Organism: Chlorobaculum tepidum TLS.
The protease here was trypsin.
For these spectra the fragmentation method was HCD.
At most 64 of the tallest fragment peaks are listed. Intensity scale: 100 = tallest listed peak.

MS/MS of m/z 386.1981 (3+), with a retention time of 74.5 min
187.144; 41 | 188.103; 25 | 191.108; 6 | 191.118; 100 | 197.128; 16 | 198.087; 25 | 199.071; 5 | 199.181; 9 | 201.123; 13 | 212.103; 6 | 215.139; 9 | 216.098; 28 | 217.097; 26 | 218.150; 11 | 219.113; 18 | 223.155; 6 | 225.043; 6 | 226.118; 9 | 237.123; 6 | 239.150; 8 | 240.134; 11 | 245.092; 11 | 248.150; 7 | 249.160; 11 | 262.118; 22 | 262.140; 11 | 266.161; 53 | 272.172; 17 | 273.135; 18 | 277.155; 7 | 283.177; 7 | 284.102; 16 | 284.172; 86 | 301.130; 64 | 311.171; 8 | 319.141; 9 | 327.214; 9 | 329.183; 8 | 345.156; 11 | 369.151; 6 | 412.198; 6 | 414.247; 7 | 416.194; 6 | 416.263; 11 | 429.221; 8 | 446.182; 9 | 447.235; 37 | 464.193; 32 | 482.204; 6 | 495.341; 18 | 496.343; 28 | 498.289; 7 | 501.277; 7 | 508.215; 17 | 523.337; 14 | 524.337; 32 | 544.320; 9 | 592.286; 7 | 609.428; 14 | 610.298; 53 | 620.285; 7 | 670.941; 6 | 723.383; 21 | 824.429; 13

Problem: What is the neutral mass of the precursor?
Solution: Multiplying (m/z − 1.00728) by 3 gives a neutral mass of 1155.572 Da.

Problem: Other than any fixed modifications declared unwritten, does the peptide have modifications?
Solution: Modifications to report: none.

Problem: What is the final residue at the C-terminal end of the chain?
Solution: K (lysine).

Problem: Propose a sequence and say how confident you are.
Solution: AFNTLYYHK (99%)

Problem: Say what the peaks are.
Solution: a2 (191.118); b2 (219.113); y2-H2O (266.161); y2 (284.172); NTL-H2O internal (311.171); NTL internal (329.183); b4-H2O (416.194); y3-H2O (429.221); y3 (447.235); YYH internal (464.193); y4-H2O (592.286); y4 (610.298); y5 (723.383); y6 (824.429)

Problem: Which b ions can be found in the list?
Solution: b2.

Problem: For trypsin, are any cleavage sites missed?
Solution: None present.

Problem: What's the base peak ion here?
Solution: For m/z 191.118, the assignment is a2: the first 2 residues (AF), charge 1+, minus CO.